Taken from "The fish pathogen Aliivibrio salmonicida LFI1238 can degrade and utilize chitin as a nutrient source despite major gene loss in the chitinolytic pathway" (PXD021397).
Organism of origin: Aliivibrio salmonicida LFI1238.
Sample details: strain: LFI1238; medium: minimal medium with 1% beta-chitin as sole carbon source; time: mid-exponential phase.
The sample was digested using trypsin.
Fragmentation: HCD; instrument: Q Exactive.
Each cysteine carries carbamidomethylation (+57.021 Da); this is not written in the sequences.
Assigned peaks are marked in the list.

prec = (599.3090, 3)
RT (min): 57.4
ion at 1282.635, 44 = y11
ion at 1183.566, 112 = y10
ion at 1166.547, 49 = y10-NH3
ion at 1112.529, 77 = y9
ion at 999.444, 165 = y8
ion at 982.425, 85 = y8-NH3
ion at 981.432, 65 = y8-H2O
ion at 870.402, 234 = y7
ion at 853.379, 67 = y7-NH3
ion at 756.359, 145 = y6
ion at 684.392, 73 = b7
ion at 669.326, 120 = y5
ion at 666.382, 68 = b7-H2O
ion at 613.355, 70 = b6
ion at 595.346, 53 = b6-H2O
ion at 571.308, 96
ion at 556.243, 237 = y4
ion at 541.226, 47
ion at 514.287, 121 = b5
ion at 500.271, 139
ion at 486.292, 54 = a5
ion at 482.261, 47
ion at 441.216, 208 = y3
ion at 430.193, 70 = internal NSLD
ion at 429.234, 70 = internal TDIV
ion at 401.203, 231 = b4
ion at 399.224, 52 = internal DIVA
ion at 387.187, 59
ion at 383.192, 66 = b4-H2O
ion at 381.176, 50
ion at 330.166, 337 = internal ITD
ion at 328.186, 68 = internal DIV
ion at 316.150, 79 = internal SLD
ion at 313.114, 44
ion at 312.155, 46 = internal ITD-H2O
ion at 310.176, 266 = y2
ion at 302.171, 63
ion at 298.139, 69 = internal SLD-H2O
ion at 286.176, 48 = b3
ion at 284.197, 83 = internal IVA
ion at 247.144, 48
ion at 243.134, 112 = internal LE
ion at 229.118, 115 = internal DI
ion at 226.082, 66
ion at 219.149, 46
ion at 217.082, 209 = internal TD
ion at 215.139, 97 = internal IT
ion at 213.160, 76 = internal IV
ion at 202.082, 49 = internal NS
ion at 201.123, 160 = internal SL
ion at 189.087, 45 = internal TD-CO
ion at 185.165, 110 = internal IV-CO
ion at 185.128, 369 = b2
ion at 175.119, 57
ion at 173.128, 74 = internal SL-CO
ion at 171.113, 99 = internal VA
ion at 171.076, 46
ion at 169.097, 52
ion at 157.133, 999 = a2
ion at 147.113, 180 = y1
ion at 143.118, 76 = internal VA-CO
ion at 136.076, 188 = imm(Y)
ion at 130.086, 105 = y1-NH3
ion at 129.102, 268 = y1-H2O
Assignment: AITDIVALENSLDMYK, secure
PTMs: none
Precursor mass error: -1.2 ppm
Matched intensity: 89%
Backbone bonds with an ion: 14 of 15
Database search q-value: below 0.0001
Organism: Aliivibrio salmonicida